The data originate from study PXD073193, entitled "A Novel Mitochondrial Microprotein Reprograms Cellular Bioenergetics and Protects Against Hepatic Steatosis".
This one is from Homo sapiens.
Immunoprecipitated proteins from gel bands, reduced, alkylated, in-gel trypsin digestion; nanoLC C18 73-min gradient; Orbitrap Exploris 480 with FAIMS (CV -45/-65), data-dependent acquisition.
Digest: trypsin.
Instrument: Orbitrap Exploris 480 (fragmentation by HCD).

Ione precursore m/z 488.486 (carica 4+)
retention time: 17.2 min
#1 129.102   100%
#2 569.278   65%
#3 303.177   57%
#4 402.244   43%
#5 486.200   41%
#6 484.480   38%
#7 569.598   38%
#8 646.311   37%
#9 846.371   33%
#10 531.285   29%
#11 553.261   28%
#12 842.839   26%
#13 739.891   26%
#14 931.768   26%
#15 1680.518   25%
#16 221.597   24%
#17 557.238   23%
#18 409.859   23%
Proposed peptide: M[Oxidation]VQE[Dehydrated]AEKYKAEDEVQR
Conf.: 70%
Also possible: M[Oxidation]VQEAE[Dehydrated]KYKAEDEVQR, 15%
The site of the modification is ambiguous.
Peak identities (top candidate):
303.177	y2
402.244	y3
531.285	y4
646.311	y5
569.278	y9^2
486.200	b4
557.238	b5
553.261	b9^2